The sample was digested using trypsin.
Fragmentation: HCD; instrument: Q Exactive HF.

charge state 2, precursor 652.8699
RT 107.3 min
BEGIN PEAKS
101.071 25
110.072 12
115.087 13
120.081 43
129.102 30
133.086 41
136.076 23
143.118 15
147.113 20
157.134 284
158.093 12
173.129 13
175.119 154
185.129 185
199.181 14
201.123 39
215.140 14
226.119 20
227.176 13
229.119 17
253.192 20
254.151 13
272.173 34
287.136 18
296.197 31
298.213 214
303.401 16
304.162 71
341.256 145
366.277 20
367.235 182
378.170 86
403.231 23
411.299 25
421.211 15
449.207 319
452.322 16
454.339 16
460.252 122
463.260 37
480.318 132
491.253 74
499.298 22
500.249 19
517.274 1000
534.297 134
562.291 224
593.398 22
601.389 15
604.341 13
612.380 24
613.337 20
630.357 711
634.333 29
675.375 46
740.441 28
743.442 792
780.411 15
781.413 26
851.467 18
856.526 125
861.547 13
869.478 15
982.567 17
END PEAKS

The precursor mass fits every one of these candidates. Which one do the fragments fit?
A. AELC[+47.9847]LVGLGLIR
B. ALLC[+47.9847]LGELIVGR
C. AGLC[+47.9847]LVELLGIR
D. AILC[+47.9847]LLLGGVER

The answer is AILC[+47.9847]LLLGGVER, option D.

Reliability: 90%
Matched peaks:
y1: 175.119
y2: 304.162
y3: 403.231
y4: 460.252
y5: 517.274
y6: 630.357
y7: 743.442
y8: 856.526
b2: 185.129
b3: 298.213
b4: 449.207
b5: 562.291
b6: 675.375
y1-NH3: 158.093
y2-NH3: 287.136
y5-NH3: 500.249
y6-NH3: 613.337
a2: 157.134
a4: 421.211
a5: 534.297
internal IL-CO: 199.181
internal VE-CO: 201.123
internal IL: 227.176
internal VE: 229.119
internal ILC[+47.9847]: 378.170
internal ILC[+47.9847]L: 491.253